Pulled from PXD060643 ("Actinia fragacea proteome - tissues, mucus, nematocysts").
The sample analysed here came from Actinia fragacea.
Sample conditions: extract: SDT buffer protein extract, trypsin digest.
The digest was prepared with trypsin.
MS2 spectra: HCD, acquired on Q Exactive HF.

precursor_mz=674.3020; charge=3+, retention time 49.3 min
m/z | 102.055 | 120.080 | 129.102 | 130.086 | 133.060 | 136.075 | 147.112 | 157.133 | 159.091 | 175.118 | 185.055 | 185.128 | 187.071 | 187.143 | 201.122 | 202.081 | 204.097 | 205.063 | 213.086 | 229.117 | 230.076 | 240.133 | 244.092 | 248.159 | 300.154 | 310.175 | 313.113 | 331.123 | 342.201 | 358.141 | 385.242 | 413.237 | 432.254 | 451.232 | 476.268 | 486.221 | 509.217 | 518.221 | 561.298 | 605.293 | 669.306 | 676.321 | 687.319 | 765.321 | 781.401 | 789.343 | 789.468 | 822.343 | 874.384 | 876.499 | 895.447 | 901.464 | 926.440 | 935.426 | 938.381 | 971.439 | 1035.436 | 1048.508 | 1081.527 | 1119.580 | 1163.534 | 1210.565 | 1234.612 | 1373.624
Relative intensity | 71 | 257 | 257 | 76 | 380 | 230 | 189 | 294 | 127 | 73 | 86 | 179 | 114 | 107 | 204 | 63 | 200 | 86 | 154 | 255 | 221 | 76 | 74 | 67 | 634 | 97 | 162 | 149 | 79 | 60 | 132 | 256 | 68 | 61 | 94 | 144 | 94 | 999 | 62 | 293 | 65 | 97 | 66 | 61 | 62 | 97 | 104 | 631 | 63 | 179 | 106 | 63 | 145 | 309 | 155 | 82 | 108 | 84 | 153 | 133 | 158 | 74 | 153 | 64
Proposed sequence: DNTLGM[Oxidation]YEWNDDKLYK (99%)
Elemental formula: C89H129N21O31S
Theoretical neutral mass: 2019.8884 Da
Mass error: -2.1 ppm
Bonds covered: 10 of 15
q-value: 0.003
Protein match: Acidic mammalian chitinase-like (LOC116288316, A0A6P8HE76)
Measured neutral mass: 2019.884 Da
Order not fixed by the main ion series: D1-N2, G5-M6, D11-L14
Fragment annotation:
imm. E 102.055
y_1-H2O 129.102
y_1-NH3 130.086
imm. Y 136.075
y_1 147.112
imm. W 159.091
a_2 202.081
b_2 230.076
y_2 310.175
b_3-H2O 313.113
b_3 331.123
y_10^2 687.319
y_6 781.401
y_12^2 789.343
y_7 895.447
y_8 1081.527
y_9 1210.565
y_10 1373.624
Further peaks fit a co-eluting peptide: IDDQSSLIESLK, 2+, precursor 674.35. Ions: b_2 229.117, y_4 476.268, y_7 789.468, y_8 876.499, y_10 1119.580, y_11 1234.612